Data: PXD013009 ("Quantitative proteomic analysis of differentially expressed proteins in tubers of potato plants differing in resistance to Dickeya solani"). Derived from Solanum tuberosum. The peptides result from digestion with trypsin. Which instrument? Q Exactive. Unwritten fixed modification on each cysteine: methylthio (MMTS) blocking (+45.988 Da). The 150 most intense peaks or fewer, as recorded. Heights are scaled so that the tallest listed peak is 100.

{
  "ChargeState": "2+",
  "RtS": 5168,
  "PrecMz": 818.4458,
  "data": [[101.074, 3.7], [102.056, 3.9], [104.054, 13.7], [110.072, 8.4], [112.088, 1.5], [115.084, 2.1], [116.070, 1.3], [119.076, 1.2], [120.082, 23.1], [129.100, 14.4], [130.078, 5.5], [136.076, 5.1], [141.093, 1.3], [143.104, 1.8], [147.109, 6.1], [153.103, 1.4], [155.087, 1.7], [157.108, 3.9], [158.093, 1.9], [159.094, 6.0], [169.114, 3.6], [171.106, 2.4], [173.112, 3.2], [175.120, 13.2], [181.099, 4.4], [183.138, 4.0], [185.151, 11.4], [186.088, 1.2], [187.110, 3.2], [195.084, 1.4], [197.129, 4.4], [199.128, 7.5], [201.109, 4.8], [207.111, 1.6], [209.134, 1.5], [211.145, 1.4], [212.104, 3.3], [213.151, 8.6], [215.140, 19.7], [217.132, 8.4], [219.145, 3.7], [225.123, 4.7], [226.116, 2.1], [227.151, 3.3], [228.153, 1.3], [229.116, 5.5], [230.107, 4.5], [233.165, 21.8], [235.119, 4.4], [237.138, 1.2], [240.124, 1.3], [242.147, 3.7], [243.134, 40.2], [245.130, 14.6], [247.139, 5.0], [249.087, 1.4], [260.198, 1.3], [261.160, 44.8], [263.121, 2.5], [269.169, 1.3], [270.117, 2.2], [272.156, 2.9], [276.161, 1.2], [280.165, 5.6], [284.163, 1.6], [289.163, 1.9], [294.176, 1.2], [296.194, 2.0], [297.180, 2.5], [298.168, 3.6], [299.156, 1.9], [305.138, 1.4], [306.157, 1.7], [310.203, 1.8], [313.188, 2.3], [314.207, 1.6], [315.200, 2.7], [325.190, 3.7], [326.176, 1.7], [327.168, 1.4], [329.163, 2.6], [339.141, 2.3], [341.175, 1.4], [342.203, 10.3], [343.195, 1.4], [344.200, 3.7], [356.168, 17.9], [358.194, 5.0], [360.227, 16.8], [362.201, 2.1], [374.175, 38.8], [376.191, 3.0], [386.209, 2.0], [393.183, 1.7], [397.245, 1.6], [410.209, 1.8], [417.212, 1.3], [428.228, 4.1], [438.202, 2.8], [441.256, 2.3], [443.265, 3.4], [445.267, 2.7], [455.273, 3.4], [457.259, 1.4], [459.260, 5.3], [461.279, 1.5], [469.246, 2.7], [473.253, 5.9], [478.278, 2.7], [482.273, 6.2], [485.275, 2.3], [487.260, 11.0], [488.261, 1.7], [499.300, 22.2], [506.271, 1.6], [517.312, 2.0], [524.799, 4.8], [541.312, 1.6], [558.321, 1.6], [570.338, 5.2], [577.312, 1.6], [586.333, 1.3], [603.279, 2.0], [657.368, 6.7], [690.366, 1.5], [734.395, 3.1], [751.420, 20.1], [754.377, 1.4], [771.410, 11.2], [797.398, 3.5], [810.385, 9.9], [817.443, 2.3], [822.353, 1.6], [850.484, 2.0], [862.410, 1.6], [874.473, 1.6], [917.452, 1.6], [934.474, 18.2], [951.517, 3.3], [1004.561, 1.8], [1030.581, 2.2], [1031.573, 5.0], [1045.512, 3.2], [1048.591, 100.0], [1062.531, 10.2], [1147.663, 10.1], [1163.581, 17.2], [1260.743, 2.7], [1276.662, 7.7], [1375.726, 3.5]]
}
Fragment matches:
  175.120 y1
  289.163 y2
  499.300 y4
  570.338 y5
  657.368 y6
  771.410 y7
  386.209 y7 2+
  934.474 y8
  1062.531 y9
  1163.581 y10
  1276.662 y11
  1375.726 y12
  261.160 b2
  360.227 b3
  157.108 y1-H2O
  158.093 y1-NH3
  482.273 y4-NH3
  754.377 y7-NH3
  917.452 y8-NH3
  1045.512 y9-NH3
  233.165 a2
  314.207 int. VLT
  325.190 int. PLN
  343.195 int. LTQ
  461.279 int. FVLT
  112.088 imm(R-NH3)
  120.082 imm(F)
  136.076 imm(Y)
Peptide: IFVLTQYNSAPLNR
Posterior probability: 99%
Modified residues: none
Theoretical neutral mass: 1634.8780 Da
Precursor mass error: -0.6 ppm
Bond coverage: 11 of 13
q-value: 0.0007
Observed mass: 1634.877 Da